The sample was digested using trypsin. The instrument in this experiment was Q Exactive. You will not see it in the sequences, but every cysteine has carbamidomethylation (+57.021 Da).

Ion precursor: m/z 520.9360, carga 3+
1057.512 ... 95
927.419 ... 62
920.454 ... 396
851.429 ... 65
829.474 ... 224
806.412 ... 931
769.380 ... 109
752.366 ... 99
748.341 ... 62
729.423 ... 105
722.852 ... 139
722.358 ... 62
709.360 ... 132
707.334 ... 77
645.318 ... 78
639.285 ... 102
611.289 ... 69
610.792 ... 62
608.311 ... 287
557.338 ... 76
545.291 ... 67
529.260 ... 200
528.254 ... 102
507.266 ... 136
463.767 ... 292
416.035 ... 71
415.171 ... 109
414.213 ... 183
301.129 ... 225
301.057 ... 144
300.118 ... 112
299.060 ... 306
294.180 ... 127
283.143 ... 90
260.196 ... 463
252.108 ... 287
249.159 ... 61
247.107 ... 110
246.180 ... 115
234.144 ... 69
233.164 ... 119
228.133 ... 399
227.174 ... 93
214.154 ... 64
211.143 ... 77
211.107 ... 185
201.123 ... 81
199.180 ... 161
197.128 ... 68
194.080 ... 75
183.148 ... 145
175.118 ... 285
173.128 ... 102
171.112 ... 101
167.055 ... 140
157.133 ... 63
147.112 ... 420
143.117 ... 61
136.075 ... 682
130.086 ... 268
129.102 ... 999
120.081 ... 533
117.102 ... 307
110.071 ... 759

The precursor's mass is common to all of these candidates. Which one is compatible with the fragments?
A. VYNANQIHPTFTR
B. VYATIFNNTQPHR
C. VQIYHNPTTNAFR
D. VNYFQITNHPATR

C; VQIYHNPTTNAFR. Count the b and y ions that match: 1 for A, 2 for B, 10 for C and 1 for D.

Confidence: 0.99
Fragment matches: 175.12 y1; 507.27 y4; 608.31 y5; 709.36 y6; 806.41 y7; 920.45 y8; 1057.51 y9; 529.26 y9(2+); 610.79 y10(2+); 228.13 b2; 722.36 y12-H2O(2+); 722.85 y12-NH3(2+); 211.11 b2-NH3; 252.11 int. HN; 301.13 int. YH; 414.21 int. IYH; 415.17 int. YHN; 528.25 int. IYHN; 110.07 H immonium; 120.08 F immonium; 136.08 Y immonium; 611.29 y10(2+)+i